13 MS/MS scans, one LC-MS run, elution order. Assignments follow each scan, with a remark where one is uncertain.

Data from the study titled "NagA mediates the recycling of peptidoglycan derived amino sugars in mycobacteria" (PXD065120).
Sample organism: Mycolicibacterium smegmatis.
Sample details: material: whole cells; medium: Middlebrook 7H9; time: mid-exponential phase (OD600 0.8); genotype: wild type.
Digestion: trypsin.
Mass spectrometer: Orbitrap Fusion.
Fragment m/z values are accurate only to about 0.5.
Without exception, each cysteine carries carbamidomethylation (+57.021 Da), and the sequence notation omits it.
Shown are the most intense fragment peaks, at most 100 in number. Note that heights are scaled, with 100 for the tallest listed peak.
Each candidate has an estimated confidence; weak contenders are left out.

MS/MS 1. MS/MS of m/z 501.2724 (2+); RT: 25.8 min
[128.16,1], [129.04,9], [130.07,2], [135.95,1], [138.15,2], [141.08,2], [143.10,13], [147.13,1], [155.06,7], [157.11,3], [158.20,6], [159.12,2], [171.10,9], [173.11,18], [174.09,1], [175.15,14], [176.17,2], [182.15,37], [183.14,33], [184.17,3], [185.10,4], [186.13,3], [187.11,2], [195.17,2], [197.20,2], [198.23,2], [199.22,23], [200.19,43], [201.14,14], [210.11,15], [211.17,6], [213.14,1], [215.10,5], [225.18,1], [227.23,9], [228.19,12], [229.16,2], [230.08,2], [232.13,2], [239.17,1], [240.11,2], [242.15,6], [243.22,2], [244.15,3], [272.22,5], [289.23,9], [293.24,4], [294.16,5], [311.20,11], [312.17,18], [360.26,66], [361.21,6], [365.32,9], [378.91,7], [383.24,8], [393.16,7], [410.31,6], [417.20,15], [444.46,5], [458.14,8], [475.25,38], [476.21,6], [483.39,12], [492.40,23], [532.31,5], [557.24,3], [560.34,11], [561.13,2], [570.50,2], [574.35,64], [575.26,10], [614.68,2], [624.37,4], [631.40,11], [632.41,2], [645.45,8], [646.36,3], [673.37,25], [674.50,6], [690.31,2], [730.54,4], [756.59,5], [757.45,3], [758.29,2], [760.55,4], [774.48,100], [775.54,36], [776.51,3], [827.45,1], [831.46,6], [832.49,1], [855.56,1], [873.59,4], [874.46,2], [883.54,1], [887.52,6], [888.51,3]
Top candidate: QVTVVDAGGR (confidence 99%)
Backbone bonds with an ion: 8 of 9
Neutral mass: 1000.530 Da
Assignments:
y8	774.48
y4	360.26
y6	574.35
a2	200.19
y5	475.25
y8 iso1	775.54
y7	673.37
prec-H2O++	492.40
b3-NH3	312.17
b2-H2O	210.11
y1	175.15
b2	228.19
b3-H2O	311.20
y6 iso1	575.26
y3	289.23
y5 iso1	476.21
y7 iso1	674.50
y1-NH3	158.20
b4-H2O	410.31
y4 iso1	361.21
y3-NH3	272.22
y9	873.59
b6-H2O	624.37
y1-H2O	157.11
y9 iso1	874.46

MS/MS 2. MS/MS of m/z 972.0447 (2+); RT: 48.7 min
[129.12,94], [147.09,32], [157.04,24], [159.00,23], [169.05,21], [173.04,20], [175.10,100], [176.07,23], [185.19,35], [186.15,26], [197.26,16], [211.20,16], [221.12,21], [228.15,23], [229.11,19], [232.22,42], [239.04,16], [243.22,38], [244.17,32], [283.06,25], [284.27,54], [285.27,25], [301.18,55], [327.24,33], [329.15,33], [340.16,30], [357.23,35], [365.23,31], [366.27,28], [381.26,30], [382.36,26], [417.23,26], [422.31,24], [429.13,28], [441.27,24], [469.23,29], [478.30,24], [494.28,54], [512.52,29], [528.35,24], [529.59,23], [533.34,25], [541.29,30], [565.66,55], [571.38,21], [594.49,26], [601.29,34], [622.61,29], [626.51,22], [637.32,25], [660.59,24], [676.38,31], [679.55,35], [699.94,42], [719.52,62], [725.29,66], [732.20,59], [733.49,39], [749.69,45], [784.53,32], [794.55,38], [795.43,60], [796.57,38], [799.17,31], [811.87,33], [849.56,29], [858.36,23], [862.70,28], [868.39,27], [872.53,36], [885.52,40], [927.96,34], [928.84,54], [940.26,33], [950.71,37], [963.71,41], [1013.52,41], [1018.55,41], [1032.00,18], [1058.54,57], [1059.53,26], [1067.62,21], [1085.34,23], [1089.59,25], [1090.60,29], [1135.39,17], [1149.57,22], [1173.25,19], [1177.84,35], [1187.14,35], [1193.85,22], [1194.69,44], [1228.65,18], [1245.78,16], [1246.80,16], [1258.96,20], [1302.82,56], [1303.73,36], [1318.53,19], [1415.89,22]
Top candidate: AATGQVIGGVAPTGHPQLLR (confidence 99%)
Backbone bonds with an ion: 9 of 19
Neutral mass: 1942.075 Da
Assignments:
y1	175.10
y13	1302.82
b4	301.18
y9	1018.55
y13 iso1	1303.73
b5	429.13
b4-H2O	283.06
y10	1089.59
y1-H2O	157.04
b6	528.35
y14	1415.89
y5	626.51
y12-NH3	1228.65
y12	1245.78
y12 iso1	1246.80

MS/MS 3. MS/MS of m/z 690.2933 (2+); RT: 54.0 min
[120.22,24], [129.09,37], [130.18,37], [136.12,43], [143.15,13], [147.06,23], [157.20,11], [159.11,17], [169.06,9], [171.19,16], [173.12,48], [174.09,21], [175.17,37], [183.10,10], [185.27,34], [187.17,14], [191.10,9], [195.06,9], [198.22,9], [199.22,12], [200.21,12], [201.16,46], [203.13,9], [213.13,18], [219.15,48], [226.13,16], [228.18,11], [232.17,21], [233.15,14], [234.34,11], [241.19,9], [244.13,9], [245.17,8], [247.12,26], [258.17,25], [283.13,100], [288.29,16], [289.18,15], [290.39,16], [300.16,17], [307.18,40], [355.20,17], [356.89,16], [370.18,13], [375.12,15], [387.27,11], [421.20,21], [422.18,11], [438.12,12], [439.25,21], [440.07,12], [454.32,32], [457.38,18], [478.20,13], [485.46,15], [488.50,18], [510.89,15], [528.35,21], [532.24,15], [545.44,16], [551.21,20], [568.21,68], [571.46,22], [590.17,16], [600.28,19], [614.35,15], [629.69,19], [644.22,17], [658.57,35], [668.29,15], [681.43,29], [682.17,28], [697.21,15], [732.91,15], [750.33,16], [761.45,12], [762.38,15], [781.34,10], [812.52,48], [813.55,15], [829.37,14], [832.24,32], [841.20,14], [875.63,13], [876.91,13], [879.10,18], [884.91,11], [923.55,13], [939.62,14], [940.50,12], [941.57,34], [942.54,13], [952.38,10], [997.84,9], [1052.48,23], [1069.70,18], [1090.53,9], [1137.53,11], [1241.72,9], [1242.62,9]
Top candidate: M[Oxidation]YQEMINFCK (confidence 99%)
Backbone bonds with an ion: 6 of 9
Neutral mass: 1378.572 Da
Assignments:
a2	283.13
b4 or y4	568.21
y6	812.52
immonium Y	136.12
y2	307.18
y1-H2O	129.09
y7	941.57
y3	454.32
y1	147.06
b3	439.25
b3-H2O	421.20
b4-NH3 or y4-NH3	551.21
y8	1069.70
y6 iso1	813.55
y7 iso1	942.54

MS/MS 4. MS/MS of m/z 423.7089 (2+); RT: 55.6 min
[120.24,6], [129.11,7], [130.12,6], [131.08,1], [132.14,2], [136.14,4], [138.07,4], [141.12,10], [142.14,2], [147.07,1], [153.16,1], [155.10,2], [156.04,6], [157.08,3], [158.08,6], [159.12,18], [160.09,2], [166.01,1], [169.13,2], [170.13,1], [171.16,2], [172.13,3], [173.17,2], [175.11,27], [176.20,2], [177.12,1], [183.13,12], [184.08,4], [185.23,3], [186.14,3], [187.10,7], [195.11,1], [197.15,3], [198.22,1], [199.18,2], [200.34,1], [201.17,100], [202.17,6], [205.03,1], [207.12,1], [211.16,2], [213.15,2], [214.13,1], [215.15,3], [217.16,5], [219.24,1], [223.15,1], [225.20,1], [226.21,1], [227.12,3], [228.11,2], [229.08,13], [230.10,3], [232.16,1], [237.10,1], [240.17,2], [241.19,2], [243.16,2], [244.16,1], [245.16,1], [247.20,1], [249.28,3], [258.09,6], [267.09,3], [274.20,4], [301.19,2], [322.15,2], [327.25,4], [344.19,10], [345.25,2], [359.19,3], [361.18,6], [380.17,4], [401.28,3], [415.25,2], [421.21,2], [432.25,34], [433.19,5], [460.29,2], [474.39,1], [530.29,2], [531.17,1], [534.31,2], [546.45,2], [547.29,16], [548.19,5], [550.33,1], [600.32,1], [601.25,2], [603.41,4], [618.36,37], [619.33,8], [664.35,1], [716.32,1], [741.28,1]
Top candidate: DLADAWR (confidence 99%)
Backbone bonds with an ion: 5 of 6
Neutral mass: 845.403 Da
Assignments:
a2	201.17
y5	618.36
y3	432.25
y1	175.11
immonium W	159.12
y4	547.29
b2	229.08
y2-NH3	344.19
y5 iso1	619.33
y1-NH3	158.08
y2	361.18
y4 iso1	548.19
y3 iso1	433.19
y5-NH3	601.25

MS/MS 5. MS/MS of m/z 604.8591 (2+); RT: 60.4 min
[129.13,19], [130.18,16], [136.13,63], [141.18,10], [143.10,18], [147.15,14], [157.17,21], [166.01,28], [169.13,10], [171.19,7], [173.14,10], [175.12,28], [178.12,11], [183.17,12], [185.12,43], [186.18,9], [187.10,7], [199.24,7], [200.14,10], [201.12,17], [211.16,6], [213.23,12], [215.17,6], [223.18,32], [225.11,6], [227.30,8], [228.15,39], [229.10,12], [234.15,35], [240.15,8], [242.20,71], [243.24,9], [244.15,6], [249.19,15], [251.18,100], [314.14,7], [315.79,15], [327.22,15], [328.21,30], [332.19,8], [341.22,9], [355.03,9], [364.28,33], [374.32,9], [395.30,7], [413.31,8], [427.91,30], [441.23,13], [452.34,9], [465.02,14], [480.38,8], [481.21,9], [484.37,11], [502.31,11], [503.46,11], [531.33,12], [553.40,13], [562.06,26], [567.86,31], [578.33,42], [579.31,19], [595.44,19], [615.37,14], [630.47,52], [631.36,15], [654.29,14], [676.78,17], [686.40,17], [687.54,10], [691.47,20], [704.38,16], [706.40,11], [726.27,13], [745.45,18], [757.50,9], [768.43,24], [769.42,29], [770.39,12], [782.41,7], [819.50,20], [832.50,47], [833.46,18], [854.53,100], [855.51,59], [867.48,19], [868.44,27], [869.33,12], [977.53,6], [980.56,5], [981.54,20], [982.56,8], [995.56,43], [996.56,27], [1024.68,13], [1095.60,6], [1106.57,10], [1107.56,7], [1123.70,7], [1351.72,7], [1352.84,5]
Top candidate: ALGLPAAGLAAGAR (confidence 99%)
Backbone bonds with an ion: 8 of 13
Neutral mass: 1207.704 Da
Assignments:
y10	854.53
b3	242.20
y10 iso1	855.51
b2	185.12
y2-H2O	228.15
y10++	427.91
y1	175.12
a2 or y1-H2O	157.17
y8	686.40
a4	327.22
y7	615.37
y12	1024.68
y11++	484.37
y8 iso1	687.54
y4	374.32
y9	757.50
b5	452.34
b3-NH3	225.11

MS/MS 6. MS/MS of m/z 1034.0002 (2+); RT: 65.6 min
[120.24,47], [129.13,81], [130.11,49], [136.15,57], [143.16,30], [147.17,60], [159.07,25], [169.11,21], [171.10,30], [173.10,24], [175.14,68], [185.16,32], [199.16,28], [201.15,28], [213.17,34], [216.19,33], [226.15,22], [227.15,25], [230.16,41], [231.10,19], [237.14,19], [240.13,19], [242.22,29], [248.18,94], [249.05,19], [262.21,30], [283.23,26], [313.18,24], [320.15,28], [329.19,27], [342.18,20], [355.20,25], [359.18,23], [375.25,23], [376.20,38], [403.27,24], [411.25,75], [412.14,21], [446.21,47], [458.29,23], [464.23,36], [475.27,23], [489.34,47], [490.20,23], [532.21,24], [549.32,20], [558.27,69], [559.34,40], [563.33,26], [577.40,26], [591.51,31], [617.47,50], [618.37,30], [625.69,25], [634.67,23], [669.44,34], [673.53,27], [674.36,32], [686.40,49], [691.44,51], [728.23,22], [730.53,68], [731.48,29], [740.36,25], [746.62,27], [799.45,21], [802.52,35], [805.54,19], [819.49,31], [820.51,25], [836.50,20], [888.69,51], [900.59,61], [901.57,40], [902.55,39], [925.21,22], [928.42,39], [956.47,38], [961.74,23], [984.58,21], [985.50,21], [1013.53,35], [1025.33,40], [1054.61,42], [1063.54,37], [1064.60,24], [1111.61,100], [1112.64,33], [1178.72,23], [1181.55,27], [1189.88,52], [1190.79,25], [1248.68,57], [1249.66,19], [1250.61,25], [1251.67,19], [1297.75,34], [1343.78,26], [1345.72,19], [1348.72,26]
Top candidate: SGFGDLNQHGPASIQFYTK (confidence 99%)
Backbone bonds with an ion: 14 of 18
Neutral mass: 2065.986 Da
Assignments:
y10	1111.61
y2	248.18
y1-H2O	129.13
y3	411.25
y4	558.27
y1	147.17
y11	1248.68
immonium Y	136.15
y16++	888.69
b7	691.44
y5	686.40
immonium F	120.24
b5-H2O	446.21
y9	1054.61
prec-H2O++	1025.33
b9	956.47
b5	464.23
b10	1013.53
y14++	802.52
y10 iso1	1112.64
b7-NH3	674.36
b12++	591.51
b8	819.49
b12	1181.55
b6	577.40
b13-H2O	1250.61
y3 iso1	412.14
y6	799.45
a6	549.32
y11 iso1	1249.66
b13-H2O iso1	1251.67

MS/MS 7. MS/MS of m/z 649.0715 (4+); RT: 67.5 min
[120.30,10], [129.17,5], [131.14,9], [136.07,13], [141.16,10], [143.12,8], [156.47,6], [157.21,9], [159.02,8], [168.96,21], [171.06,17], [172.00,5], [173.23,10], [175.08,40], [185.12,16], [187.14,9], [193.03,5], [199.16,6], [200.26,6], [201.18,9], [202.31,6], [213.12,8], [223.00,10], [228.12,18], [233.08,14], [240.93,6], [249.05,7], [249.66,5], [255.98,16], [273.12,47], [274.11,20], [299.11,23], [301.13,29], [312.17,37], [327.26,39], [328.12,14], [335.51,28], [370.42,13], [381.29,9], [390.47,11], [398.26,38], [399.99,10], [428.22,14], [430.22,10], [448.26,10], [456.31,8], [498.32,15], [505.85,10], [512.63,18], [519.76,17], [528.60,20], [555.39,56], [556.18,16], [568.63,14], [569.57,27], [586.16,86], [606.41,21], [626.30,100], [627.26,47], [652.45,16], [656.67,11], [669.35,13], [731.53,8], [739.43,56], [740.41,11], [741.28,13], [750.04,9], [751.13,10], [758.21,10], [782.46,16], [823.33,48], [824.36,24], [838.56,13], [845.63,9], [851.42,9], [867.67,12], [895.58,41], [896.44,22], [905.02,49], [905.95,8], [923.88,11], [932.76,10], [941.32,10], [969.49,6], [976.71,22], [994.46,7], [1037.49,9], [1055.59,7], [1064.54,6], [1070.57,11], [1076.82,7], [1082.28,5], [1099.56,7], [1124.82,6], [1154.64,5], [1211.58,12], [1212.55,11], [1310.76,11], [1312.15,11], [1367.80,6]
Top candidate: EGSAVTPATFEHDGLSVGVLAGGEHR (confidence 99%)
Backbone bonds with an ion: 13 of 25
Neutral mass: 2592.257 Da
Assignments:
y6	626.30
y7	739.43
y5	555.39
y6 iso1	627.26
b6++	273.12
y9	895.58
y1	175.08
y2	312.17
y9 iso1	896.44
y19++	976.71
y4	498.32
y7++	370.42
y8	838.56
y7 iso1	740.41
y18++	941.32
y9++	448.26
b2	187.14
a2	159.02
y10	994.46
y11-NH3	1064.54
y4++	249.66

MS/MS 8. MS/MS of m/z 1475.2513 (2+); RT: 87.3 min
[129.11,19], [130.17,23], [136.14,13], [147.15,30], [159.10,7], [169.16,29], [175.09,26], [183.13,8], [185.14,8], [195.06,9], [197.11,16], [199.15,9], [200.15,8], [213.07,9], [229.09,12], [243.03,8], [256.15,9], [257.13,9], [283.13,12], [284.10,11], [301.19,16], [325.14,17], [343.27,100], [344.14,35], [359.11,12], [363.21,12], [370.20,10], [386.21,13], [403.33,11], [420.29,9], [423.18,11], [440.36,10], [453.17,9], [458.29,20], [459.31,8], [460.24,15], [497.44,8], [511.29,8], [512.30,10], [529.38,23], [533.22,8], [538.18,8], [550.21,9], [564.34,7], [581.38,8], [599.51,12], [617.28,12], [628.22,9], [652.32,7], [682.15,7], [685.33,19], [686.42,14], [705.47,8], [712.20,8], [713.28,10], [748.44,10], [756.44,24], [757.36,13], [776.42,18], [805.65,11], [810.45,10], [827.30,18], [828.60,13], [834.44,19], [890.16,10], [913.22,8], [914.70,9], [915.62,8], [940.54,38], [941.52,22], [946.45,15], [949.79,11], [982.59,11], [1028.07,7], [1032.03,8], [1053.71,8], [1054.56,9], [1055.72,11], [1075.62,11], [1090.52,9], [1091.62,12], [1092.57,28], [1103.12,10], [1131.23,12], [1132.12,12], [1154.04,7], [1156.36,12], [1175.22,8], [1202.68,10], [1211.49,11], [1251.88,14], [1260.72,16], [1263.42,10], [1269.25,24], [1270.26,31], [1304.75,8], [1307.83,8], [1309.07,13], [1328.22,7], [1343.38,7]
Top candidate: VSNLPAGHGLNAATGEYEDLLAAGVADPVK (confidence 99%)
Backbone bonds with an ion: 12 of 29
Neutral mass: 2948.488 Da
Assignments:
y3	343.27
y10	940.54
y1	147.15
b2-H2O	169.16
y8	756.44
y5	529.38
y10 iso1	941.52
y4	458.29
y7	685.33
y1-H2O	129.11
b8	776.42
b3	301.19
b10	946.45
y8 iso1	757.36
a4	386.21
immonium Y	136.14
b3-H2O	283.13
y9-NH3	810.45
a8	748.44
y5-NH3	512.30
b13	1202.68
y4 iso1	459.31
y11	1053.71
b6-H2O	564.34
a2	159.10

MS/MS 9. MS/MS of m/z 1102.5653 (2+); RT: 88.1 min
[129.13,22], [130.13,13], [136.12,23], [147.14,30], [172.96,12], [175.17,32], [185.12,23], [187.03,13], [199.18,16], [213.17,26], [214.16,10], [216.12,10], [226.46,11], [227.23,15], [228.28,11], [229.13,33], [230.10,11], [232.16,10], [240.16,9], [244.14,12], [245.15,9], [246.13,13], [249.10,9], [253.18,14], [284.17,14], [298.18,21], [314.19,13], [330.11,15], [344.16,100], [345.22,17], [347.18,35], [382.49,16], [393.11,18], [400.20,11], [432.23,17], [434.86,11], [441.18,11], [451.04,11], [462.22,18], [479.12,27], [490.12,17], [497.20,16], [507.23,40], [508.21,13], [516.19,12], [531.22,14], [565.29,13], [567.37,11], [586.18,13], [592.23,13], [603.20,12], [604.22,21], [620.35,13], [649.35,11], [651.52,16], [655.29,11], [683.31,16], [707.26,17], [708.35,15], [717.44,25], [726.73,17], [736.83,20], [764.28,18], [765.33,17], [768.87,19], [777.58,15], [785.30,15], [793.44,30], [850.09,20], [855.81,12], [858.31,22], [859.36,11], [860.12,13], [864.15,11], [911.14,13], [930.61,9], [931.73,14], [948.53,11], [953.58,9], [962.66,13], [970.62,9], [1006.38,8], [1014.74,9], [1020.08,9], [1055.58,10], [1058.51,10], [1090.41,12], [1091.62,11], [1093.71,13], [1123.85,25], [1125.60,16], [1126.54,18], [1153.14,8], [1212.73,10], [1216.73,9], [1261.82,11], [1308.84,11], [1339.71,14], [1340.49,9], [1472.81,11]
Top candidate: NNDYLLGPTHEELFTLTVK (confidence 99%)
Backbone bonds with an ion: 9 of 18
Neutral mass: 2203.116 Da
Assignments:
b3	344.16
b4	507.23
y3	347.18
b2	229.13
y1	147.14
immonium Y	136.12
y1-H2O	129.13
b4-NH3	490.12
b10	1125.60
a5	592.23
b5	620.35
b4 iso1	508.21
y2	246.13
prec-H2O++	1093.71
b5-NH3	603.20
y10	1216.73

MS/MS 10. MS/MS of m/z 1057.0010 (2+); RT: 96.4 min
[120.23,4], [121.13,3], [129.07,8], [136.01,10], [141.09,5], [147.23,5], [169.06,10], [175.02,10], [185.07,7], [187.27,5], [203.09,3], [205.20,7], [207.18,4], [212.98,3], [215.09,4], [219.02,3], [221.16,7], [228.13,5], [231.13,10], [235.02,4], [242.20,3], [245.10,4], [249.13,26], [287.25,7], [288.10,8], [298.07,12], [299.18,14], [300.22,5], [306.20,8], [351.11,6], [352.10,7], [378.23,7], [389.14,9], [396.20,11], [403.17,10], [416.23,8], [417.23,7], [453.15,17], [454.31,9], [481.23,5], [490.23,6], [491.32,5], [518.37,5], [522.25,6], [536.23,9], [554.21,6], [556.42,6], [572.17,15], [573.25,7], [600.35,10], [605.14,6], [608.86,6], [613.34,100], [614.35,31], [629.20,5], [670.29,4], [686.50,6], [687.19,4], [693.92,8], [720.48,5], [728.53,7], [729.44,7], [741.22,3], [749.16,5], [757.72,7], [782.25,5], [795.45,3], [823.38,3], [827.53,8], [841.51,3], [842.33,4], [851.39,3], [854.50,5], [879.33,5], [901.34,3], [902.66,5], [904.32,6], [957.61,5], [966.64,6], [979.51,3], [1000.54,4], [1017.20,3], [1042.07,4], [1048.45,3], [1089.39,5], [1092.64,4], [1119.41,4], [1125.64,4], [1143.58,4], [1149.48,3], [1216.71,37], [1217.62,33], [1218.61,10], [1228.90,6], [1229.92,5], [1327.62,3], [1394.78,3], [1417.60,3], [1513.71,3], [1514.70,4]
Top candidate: M[Oxidation]TFGFPAEPYEVDPEIVR (confidence 99%)
Backbone bonds with an ion: 9 of 17
Neutral mass: 2111.987 Da
Assignments:
y5	613.34
y10	1216.71
y10 iso1	1217.62
y5 iso1	614.35
b2	249.13
b4	453.15
a5	572.17
b3	396.20
b2-H2O	231.13
b5	600.35
immonium Y	136.01
y1	175.02
y7	827.53
a2	221.16
y6	728.53
b3-H2O	378.23
b8-H2O	879.33
y11-H2O	1327.62
y13	1513.71

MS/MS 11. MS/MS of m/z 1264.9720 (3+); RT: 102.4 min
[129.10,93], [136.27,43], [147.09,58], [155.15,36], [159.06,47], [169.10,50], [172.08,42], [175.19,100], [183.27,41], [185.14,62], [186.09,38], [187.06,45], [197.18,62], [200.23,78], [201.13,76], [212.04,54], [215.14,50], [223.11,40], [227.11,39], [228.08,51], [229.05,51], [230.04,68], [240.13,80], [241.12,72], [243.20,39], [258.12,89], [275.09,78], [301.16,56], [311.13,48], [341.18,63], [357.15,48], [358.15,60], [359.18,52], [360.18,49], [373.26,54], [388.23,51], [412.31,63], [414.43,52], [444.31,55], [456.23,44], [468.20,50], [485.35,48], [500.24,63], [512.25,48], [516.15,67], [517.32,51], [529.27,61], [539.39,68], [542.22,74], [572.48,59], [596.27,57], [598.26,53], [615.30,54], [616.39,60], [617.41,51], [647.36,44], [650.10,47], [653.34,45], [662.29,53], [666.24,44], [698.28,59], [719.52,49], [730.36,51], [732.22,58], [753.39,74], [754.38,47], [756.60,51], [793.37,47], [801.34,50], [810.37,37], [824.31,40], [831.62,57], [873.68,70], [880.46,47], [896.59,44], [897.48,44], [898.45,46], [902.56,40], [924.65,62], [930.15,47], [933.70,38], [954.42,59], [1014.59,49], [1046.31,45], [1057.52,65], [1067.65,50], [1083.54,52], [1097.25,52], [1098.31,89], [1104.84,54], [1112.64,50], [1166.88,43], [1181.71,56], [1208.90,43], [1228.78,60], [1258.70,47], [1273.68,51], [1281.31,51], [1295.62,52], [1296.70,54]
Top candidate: EQPMAGVSGATVADHVTAPVTYVPDFSAVAAHVASIAR (confidence 60%)
Neutral mass: 3791.894 Da
Assignments:
y1	175.19
b2	258.12
y7	753.39
a2	230.04
y6	616.39
y7 iso1	754.38
immonium Y	136.27
y8	824.31

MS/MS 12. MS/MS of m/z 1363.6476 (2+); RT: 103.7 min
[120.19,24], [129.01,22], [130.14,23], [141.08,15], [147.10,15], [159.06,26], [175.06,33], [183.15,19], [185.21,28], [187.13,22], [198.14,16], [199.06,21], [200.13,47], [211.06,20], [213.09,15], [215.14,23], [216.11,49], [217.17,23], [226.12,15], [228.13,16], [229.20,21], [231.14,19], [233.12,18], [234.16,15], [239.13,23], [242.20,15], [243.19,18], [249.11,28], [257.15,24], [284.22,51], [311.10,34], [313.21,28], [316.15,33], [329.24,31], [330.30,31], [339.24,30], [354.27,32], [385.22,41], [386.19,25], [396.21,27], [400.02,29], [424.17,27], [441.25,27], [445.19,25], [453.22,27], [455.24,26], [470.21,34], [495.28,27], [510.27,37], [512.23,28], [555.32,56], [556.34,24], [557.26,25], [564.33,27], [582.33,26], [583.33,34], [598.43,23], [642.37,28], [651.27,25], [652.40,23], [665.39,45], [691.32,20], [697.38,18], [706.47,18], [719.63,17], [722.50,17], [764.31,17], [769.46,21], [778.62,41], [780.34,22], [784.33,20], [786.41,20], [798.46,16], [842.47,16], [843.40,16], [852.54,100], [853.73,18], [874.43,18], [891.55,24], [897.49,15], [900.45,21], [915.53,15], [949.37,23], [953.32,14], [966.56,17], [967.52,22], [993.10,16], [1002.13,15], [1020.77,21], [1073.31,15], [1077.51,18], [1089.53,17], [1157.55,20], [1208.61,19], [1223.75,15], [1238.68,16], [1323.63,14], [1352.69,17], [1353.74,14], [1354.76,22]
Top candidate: EFFGTSQLSQFMDQNNPLSGLTHK (confidence 90%)
Backbone bonds with an ion: 11 of 23
Neutral mass: 2725.281 Da
Assignments:
y8	852.54
y5	555.32
y2	284.22
y3	385.22
y6	642.37
a2	249.11
b3	424.17
b5-H2O	564.33
a4	453.22
a3	396.21
b5	582.33
b6-H2O	651.27
y5 iso1	556.34
immonium F	120.19
b7-NH3	780.34
prec-H2O++	1354.76
y11	1208.61
y8 iso1	853.73
y9	966.56
y1	147.10
y12	1323.63

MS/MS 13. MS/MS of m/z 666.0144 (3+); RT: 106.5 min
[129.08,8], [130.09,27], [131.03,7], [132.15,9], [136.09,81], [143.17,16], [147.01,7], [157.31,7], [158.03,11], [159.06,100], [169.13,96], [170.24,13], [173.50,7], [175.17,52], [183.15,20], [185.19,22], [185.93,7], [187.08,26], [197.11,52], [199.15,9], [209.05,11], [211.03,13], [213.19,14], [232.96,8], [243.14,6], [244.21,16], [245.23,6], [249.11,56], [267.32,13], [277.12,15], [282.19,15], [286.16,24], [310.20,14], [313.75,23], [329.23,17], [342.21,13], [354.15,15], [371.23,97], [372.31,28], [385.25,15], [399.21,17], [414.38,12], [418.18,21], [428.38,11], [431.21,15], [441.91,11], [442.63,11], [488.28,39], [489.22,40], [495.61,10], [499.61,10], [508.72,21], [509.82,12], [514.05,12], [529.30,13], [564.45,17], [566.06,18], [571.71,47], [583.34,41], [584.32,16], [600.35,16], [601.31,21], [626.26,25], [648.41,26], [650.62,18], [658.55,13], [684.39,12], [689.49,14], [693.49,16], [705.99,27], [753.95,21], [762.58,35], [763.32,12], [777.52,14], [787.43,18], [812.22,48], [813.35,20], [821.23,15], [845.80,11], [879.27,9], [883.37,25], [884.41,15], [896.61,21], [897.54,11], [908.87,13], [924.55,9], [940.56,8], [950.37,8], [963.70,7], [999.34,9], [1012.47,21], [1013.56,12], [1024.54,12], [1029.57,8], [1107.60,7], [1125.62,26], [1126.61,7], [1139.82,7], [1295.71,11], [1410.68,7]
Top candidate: LYPVIDGLLEAWHAAGDR (confidence 99%)
Backbone bonds with an ion: 11 of 17
Neutral mass: 1995.021 Da
Assignments:
immonium W	159.06
immonium Y	136.09
a2	249.11
y1	175.17
y7 or y15++	812.22
y5	489.22
y14++	762.58
y13++	705.99
y12++	648.41
y10	1125.62
y6	626.26
y8	883.37
y6++	313.75
y9	1012.47
y4	418.18
y8 iso1	884.41
b2	277.12
y9 iso1	1013.56
y1-NH3	158.03
y12	1295.71
y10-H2O	1107.60
y13	1410.68
y10 iso1	1126.61